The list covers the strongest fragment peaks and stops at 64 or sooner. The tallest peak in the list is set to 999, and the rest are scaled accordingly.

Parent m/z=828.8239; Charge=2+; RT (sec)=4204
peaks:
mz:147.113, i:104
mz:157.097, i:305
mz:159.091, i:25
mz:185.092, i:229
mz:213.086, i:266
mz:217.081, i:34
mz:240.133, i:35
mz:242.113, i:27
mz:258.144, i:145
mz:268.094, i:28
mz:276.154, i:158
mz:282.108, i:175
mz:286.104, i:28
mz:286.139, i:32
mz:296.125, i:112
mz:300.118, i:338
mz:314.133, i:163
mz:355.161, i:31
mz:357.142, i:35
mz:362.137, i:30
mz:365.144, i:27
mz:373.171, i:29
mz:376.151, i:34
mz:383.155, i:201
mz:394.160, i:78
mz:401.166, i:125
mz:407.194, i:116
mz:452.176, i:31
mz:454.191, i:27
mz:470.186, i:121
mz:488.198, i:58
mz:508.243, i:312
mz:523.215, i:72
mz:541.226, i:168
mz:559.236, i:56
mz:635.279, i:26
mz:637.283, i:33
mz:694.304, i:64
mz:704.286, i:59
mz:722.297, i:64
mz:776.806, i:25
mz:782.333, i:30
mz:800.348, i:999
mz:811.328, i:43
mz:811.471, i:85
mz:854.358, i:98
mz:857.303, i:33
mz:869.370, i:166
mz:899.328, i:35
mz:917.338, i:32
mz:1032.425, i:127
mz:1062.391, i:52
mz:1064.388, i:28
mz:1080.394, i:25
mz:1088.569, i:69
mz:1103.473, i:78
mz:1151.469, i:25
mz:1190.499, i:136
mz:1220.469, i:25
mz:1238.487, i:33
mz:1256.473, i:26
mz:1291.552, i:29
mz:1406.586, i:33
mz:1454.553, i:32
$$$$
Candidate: SPDTSAYC(diox)YETMEK
Certainty: probable
Formula: C68H101N15O29S2 | Monoisotopic mass: 1655.6331 Da | Precursor mass error: +0.1 ppm | Bonds covered: 12 of 13 | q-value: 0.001 | From protein: Microtubule-associated protein 1B (Map1b, P15205) | Protein's organism: Rattus norvegicus | Precursor neutral mass: 1655.633 Da | Stretches of unproven order: S1-P2
Assigned peaks:
mz,ion
800.348,y6
300.118,b3
508.243,y4
157.097,a2
213.086,PD internal
185.092,b2
383.155,b4-H2O
282.108,b3-H2O
541.226,b6-H2O
314.133,PDT internal
276.154,y2
258.144,y2-H2O
401.166,b4
470.186,b5-H2O
407.194,y3
296.125,PDT-H2O internal
147.113,y1
394.160,YET internal
694.304,a7
722.297,b7
704.286,b7-H2O
488.198,b5
559.236,b6
376.151,YET-H2O internal
217.081,DT internal
637.283,y5
857.303,b8
917.338,y7-H2O
1454.553,y12-H2O
362.137,ETM internal
782.333,y6-H2O
373.171,a4
1256.473,y10
1080.394,y8-H2O

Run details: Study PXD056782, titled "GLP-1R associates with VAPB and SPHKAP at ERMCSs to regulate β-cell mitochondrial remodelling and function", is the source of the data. Species of origin: Rattus norvegicus. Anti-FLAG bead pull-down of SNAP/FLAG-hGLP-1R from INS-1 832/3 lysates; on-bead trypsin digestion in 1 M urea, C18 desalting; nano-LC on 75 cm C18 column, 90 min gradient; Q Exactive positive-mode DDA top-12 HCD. Protease used: trypsin. Which instrument and fragmentation? Q Exactive and HCD.